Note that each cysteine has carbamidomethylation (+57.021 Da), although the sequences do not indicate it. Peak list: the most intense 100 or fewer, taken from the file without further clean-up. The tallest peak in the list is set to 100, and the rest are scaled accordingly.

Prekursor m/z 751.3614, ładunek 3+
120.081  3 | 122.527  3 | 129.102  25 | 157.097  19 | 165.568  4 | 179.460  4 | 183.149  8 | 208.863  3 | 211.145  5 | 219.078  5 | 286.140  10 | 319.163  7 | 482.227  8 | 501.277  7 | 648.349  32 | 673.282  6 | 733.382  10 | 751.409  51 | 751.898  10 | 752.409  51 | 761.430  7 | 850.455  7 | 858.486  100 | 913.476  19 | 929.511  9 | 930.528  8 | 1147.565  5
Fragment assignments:
- 501.277: y4
- 648.349: y5
- 761.430: y6
- 858.486: y7
- 929.511: y8
- 157.097: b2
- 286.140: b3
- 129.102: a2
- 183.149: int(PI-28)
- 211.145: int(PI)
- 219.078: int(AM(+15.99))
- 673.282: int(PMTDLD)
- 120.081: imm(F)
Ranking:
  GVEFPMTDLDAM(+15.99)APIFTPQR, 0.50
  GVEFPM(+15.99)TDLDAMAPIFTPQR, 0.40
Localization is not certain.
Precursor neutral mass: 2251.062 Da

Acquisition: The study's record names Spodoptera frugiperda and Trichoplusia ni. Sample details: strain: High Five; material: cells; extract: tryptic peptides, high pH reversed-phase prefractionated; method: MaxQuant Andromeda peak list, HCD FTMS. Proteins were digested with trypsin. The software merged each recognised isotope cluster into one peak at charge 1.